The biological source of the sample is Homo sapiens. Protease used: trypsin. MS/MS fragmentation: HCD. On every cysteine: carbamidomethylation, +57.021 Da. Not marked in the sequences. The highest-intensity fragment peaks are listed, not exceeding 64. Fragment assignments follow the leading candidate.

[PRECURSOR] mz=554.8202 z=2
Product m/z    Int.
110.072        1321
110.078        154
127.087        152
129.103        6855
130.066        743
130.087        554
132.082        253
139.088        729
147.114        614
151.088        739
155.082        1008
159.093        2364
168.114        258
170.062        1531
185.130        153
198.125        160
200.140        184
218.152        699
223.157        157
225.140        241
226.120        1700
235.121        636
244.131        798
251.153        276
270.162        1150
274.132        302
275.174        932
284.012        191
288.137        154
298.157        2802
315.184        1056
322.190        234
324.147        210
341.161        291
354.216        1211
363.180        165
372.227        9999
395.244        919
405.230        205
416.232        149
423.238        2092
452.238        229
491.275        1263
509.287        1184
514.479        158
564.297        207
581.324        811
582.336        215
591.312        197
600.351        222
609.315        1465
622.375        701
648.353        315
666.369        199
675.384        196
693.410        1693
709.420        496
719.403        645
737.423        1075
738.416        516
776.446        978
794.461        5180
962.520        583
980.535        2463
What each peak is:
| m/z | ion |
|---|---|
| 147.114 | y1 |
| 218.152 | y2 |
| 275.174 | y3 |
| 372.227 | y4 |
| 509.287 | y5 |
| 622.375 | y6 |
| 693.410 | y7 |
| 794.461 | y8 |
| 980.535 | y9 |
| 315.184 | b2 |
| 416.232 | b3 |
| 600.351 | b5 |
| 962.520 | b9 |
| 129.103 | y1-18 |
| 130.087 | y1-17 |
| 200.140 | y2-18 |
| 354.216 | y4-18 |
| 776.446 | y8-18 |
| 298.157 | b2-17 |
| 719.403 | b6-18 |
| 127.087 | int(PG-28) |
| 155.082 | int(PG) |
| 185.130 | int(AL) |
| 223.157 | int(LH-28) |
| 226.120 | int(PGA) |
| 235.121 | int(HP) |
| 251.153 | int(LH) |
| 288.137 | int(WT) |
| 322.190 | int(ALH) |
| 363.180 | int(HPGA) |
| 405.230 | int(LHPG) |
| 423.238 | int(TALH) |
| 110.072 | immonium H |
| 159.093 | immonium W |
Likeliest peptide: KWTALHPGAK
Est. probability: 0.99
Modified residues: none; Theoretical neutral mass: 1107.6189 Da; Precursor mass error: +6.2 ppm; Intensity explained: 75%; Bond coverage: 9 of 9; Protein match: UL16-binding protein 1 (ULBP1, Q9BZM6); Measured neutral mass: 1107.626 Da; Stretches of unproven order: none